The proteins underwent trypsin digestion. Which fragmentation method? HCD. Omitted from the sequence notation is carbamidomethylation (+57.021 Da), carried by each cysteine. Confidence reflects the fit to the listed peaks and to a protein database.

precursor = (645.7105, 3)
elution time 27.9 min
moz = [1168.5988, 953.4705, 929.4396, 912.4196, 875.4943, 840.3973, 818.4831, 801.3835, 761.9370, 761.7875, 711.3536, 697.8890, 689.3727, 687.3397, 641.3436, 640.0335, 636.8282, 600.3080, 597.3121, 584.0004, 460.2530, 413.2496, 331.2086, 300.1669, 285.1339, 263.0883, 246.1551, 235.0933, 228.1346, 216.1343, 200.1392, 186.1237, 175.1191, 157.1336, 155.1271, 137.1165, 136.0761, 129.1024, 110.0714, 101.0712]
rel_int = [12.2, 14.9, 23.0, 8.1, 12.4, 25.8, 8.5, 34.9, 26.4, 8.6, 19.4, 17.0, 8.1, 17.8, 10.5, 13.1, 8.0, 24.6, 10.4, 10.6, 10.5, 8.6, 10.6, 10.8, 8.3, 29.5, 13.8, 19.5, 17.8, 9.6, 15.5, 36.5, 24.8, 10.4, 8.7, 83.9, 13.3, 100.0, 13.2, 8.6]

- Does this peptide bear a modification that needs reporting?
  No.

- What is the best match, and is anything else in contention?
  GKNIKIISKIENHEGVR (near certain, 99%)

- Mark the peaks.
  - y1, 175.1191
- y3, 331.2086
- y4, 460.2530
- y5, 597.3121
- y6, 711.3536
- y7, 840.3973
- y8, 953.4705
- y10, 1168.5988
- y11^2, 641.3436
- y12^2, 697.8890
- y13^2, 761.9370
- y14^2, 818.4831
- y15^2, 875.4943
- y15^3, 584.0004
- b2, 186.1237
- b3, 300.1669
- b4, 413.2496
- y12-NH3^2, 689.3727
- parent-NH3^3, 640.0335
- H immonium, 110.0714